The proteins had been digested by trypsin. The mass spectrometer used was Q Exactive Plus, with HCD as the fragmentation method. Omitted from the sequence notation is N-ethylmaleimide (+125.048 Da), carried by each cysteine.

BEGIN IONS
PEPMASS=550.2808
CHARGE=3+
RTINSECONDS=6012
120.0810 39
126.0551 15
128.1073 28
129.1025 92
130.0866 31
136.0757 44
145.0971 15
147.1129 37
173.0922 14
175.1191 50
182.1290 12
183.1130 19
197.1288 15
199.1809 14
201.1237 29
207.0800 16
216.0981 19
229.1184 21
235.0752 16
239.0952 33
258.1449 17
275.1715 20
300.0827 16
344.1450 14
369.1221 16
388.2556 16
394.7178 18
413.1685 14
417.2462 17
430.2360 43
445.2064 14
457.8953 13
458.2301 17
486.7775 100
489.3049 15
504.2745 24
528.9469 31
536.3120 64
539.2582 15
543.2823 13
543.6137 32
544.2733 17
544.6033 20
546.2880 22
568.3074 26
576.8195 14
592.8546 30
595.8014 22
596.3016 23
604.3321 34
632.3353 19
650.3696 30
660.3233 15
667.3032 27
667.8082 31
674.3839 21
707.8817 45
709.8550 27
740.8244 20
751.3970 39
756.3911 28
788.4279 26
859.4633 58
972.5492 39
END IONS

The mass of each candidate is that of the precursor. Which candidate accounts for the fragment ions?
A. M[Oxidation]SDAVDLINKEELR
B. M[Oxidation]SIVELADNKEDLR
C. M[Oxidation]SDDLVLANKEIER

Choose C, M[Oxidation]SDDLVLANKEIER. Ion types: b and y; matched: 10 for A, 4 for B and 16 for C.

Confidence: 0.99
Assigned peaks:
* 175.1191 = y(1)
* 417.2462 = y(3)
* 546.2880 = y(4)
* 674.3839 = y(5)
* 788.4279 = y(6)
* 394.7178 = y(6)++
* 859.4633 = y(7)
* 430.2360 = y(7)++
* 972.5492 = y(8)
* 486.7775 = y(8)++
* 536.3120 = y(9)++
* 592.8546 = y(10)++
* 650.3696 = y(11)++
* 707.8817 = y(12)++
* 751.3970 = y(13)++
* 235.0752 = b(2)
* 207.0800 = a(2)
* 528.9469 = precursor-CH4SO+++
* 544.2733 = precursor-H2O+++
* 544.6033 = precursor-NH3+++
* 344.1450 = int(DDL)